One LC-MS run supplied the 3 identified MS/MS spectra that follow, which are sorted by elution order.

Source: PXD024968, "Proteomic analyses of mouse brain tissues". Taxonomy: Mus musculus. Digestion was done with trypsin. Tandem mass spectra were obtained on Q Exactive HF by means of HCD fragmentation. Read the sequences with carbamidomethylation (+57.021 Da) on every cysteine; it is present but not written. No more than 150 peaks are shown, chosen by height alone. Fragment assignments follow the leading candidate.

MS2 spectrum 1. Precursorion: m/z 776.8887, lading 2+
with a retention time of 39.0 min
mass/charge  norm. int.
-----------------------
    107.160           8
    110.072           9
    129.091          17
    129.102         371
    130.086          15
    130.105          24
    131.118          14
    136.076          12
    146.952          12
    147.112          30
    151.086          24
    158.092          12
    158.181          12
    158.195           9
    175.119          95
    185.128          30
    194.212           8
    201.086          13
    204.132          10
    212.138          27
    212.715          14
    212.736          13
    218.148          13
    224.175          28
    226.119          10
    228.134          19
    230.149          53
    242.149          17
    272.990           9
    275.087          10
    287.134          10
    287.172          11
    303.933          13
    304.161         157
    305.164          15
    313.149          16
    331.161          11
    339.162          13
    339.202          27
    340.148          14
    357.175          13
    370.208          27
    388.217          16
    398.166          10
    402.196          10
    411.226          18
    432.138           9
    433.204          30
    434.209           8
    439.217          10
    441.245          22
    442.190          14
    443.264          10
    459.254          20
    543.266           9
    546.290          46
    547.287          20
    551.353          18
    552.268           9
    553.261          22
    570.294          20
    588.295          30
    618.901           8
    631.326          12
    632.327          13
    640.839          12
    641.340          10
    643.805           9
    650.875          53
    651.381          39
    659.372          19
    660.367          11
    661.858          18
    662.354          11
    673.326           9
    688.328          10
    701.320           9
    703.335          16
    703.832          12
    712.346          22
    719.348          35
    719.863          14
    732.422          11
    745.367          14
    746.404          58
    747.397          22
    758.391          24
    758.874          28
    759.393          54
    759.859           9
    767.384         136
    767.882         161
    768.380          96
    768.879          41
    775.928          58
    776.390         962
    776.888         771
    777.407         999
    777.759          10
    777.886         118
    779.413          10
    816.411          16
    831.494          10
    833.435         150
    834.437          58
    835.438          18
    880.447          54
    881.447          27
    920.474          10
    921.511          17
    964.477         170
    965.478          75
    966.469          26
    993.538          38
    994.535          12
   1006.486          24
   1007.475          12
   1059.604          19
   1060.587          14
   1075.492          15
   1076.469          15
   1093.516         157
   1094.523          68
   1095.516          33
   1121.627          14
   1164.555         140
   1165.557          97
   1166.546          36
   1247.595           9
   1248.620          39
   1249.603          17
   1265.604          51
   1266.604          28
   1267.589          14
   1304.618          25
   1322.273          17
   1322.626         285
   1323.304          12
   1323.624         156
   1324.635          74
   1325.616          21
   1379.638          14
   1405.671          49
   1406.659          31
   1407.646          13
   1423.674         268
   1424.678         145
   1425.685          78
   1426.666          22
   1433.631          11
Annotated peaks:
  175.12 y1
  304.16 y2
  779.41 y6
  880.45 y7
  993.54 y8
  1121.63 y9
  661.86 y12 2+
  432.14 b5
  1249.60 b12
  158.09 y1-NH3
  287.13 y2-NH3
  767.88 parent-H2O 2+
  136.08 immonium Y
  305.16 y2 M+1
  662.35 y12 2+ M+1
  768.38 parent-H2O 2+ M+1
  768.88 parent-H2O 2+ M+2
  881.45 y7 M+1
  994.54 y8 M+1
Peptide call: DDGGSKITNYVVER
Probability correct: 0.90

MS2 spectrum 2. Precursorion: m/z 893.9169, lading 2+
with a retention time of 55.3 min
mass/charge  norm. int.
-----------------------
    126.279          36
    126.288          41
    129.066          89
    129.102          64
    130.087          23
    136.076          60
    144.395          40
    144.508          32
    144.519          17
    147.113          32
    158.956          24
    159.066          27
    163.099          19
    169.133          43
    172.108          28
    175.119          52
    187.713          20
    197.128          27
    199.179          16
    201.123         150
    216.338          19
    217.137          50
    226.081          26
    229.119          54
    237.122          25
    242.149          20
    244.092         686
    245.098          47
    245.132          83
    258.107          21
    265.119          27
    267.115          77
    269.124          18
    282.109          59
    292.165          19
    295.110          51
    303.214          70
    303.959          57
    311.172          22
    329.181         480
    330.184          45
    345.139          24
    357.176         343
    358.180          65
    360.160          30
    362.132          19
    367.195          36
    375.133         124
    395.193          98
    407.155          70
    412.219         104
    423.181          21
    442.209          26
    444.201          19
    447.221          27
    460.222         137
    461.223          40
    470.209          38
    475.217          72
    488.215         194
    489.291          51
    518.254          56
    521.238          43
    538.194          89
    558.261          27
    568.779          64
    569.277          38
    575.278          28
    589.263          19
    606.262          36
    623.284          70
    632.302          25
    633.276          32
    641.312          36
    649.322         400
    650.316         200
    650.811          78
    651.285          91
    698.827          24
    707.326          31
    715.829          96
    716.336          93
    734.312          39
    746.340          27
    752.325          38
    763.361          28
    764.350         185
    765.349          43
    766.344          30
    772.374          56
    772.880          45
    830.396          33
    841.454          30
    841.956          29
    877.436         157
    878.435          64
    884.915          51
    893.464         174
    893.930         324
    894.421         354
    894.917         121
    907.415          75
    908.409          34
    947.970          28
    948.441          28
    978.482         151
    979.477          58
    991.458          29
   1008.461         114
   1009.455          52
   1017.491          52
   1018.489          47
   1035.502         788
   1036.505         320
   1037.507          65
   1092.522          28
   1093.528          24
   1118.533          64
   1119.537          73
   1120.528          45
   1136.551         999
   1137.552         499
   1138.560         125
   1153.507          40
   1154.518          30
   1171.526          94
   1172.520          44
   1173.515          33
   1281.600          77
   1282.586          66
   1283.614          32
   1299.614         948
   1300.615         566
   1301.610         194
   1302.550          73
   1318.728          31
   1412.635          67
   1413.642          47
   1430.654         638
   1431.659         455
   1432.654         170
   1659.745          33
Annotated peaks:
  147.11 y1
  303.21 y2
  489.29 y3
  649.32 y4
  764.35 y5
  877.44 y6
  978.48 y7
  1035.50 y8
  518.25 y8 2+
  1136.55 y9
  568.78 y9 2+
  1299.61 y10
  650.32 y10 2+
  1430.65 y11
  715.83 y11 2+
  772.37 y12 2+
  129.07 b2
  244.09 b3
  357.18 b4
  488.22 b5
  651.29 b6
  752.33 b7
  129.10 y1-H2O
  130.09 y1-NH3
  632.30 y4-NH3
  746.34 y5-H2O
  1017.49 y8-H2O
  1118.53 y9-H2O
  1281.60 y10-H2O
  1282.59 y10-NH3
  641.31 y10-H2O 2+
  1412.64 y11-H2O
  763.36 y12-H2O 2+
  226.08 b3-H2O
  470.21 b5-H2O
  633.28 b6-H2O
  734.31 b7-H2O
  329.18 a4
  460.22 a5
  623.28 a6
  884.92 parent-H2O 2+
  201.12 DI-CO internal
  217.14 IM-CO internal
  229.12 DI internal
  237.12 YT-CO internal
  245.13 IM internal
  265.12 YT internal
  267.12 MY-CO internal
  295.11 MY internal
  360.16 DIM internal
  136.08 immonium Y
  245.10 b3 M+1
  330.18 a4 M+1
  358.18 b4 M+1
  461.22 a5 M+1
  569.28 y9 2+ M+1
  716.34 y11 2+ M+1
  765.35 y5 M+1
  772.88 y12 2+ M+1
  878.44 y6 M+1
  979.48 y7 M+1
  1018.49 y8-H2O M+1
  1036.51 y8 M+1
  1037.51 y8 M+2
  1119.54 y9-H2O M+1
  1137.55 y9 M+1
  1138.56 y9 M+2
  1300.62 y10 M+1
  1301.61 y10 M+2
  1413.64 y11-H2O M+1
  1431.66 y11 M+1
  1432.65 y11 M+2
Peptide call: GADIMYTGTLDCWRK
Probability correct: 0.99

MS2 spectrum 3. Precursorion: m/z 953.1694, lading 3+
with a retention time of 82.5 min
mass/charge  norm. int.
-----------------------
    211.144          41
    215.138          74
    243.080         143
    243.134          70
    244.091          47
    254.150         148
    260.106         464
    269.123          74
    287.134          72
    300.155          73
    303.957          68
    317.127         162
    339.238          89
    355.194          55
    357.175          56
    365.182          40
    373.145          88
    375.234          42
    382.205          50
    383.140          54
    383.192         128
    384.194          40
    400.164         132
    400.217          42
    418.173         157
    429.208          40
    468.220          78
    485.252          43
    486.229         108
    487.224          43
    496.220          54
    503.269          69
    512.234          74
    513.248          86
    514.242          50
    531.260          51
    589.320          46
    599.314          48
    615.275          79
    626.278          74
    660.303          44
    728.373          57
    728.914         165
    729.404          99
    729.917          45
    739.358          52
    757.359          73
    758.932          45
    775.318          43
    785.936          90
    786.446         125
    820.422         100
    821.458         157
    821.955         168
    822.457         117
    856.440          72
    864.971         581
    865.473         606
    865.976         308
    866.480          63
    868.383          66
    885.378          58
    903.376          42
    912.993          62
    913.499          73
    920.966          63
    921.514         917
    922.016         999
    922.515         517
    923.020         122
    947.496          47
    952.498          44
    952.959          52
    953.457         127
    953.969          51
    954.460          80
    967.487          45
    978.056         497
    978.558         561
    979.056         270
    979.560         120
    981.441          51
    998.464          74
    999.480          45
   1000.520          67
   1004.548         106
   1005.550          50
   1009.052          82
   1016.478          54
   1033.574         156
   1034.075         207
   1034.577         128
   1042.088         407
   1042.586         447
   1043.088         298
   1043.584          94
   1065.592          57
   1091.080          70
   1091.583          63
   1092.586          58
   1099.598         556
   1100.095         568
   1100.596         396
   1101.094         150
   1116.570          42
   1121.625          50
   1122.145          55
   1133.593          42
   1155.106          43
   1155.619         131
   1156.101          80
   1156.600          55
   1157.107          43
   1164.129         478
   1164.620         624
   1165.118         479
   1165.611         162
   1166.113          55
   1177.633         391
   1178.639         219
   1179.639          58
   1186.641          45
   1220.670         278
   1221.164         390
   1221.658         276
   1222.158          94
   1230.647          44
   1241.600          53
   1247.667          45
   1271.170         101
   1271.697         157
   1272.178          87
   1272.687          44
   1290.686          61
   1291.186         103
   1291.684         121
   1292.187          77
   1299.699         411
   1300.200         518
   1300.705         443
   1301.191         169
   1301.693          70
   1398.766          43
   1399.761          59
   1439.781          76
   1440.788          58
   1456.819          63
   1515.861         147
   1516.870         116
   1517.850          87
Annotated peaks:
  375.23 y3
  864.97 y16 2+
  921.51 y17 2+
  978.06 y18 2+
  1042.09 y19 2+
  1099.60 y20 2+
  1164.13 y21 2+
  1220.67 y22 2+
  1271.17 y23 2+
  1299.70 y24 2+
  260.11 b2
  317.13 b3
  418.17 b4
  531.26 b5
  660.30 b6
  775.32 b7
  903.38 b8
  1016.48 b9
  1398.77 y13-NH3
  912.99 y17-NH3 2+
  1033.57 y19-NH3 2+
  1091.08 y20-NH3 2+
  1155.11 y21-H2O 2+
  1155.62 y21-NH3 2+
  1290.69 y24-H2O 2+
  243.08 b2-NH3
  400.16 b4-H2O
  513.25 b5-H2O
  885.38 b8-H2O
  998.46 b9-H2O
  947.50 parent-NH3 3+
  211.14 PL internal
  215.14 TL internal
  243.13 LE internal
  244.09 DQ internal
  269.12 QGT-H2O internal
  287.13 QGT internal
  357.18 DQI internal
  400.22 QGTL internal
  865.47 y16 2+ M+1
  865.98 y16 2+ M+2
  866.48 y16 2+ M+3
  913.50 y17-NH3 2+ M+1
  922.02 y17 2+ M+1
  922.52 y17 2+ M+2
  923.02 y17 2+ M+3
  978.56 y18 2+ M+1
  979.06 y18 2+ M+2
  979.56 y18 2+ M+3
  1034.08 y19-NH3 2+ M+1
  1034.58 y19-NH3 2+ M+2
  1042.59 y19 2+ M+1
  1043.09 y19 2+ M+2
  1043.58 y19 2+ M+3
  1091.58 y20-NH3 2+ M+1
  1100.10 y20 2+ M+1
  1100.60 y20 2+ M+2
  1101.09 y20 2+ M+3
  1164.62 y21 2+ M+1
  1165.12 y21 2+ M+2
  1165.61 y21 2+ M+3
  1221.16 y22 2+ M+1
  1221.66 y22 2+ M+2
  1222.16 y22 2+ M+3
  1291.19 y24-H2O 2+ M+1
  1291.68 y24-H2O 2+ M+2
  1292.19 y24-H2O 2+ M+3
  1300.20 y24 2+ M+1
  1300.71 y24 2+ M+2
  1399.76 y13-NH3 M+1
Peptide call: MQGTLEDQIIQANPLLEAFGNAKTVR
Probability correct: 0.90